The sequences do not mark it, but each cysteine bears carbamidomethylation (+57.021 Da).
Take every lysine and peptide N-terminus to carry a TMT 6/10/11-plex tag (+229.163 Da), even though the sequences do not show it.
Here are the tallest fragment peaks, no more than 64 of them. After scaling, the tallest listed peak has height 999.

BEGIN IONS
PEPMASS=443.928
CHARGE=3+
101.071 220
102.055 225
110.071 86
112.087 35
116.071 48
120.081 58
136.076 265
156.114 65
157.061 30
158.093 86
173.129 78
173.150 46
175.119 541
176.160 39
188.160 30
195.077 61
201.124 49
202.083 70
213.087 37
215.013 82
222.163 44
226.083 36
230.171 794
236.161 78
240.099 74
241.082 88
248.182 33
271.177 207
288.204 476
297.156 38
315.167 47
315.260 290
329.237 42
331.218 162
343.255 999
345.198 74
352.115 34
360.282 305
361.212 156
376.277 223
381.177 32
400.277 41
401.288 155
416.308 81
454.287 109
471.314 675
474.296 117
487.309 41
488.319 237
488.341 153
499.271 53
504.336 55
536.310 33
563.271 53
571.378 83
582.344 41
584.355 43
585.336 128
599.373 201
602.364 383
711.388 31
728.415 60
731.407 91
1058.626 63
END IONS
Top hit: LQQENSILR
Estimated confidence: very high
Mods: only the fixed ones | Calculated mass: 1328.7615 Da | Share of listed intensity explained: 69% | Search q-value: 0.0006
Annotation:
175.119	y1
288.204	y2
401.288	y3
488.319	y4
602.364	y5
731.407	y6
343.255	b1
471.314	b2
599.373	b3
728.415	b4
158.093	y1-NH3
271.177	y2-NH3
584.355	y5-H2O
585.336	y5-NH3
454.287	b2-NH3
582.344	b3-NH3
711.388	b4-NH3
315.260	a1
571.378	a3
173.129	int. SI-CO
201.124	int. SI
202.083	int. NS
297.156	int. NSI-H2O
315.167	int. NSI
101.071	immonium Q
102.055	immonium E
112.087	immonium R-NH3
230.171	intact tag

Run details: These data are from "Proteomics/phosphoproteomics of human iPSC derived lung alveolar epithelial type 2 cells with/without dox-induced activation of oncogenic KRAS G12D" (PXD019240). The sample was prepared from Homo sapiens. The sample: strain: iPSC line with NKX2-1 GFP and SFTPC tdTomato reporters; material: iPSC-derived alveolar epithelial type 2 cells; genotype: doxycycline-inducible KRAS G12D in AAVS1; extract: whole proteome; tmt mix: doxycycline vs vehicle. Digestion of the proteins employed trypsin. Spectrometer: Q Exactive HF-X. These are deconvoluted peaks, so an ion of higher charge, the precursor included, can appear at its 1+ m/z.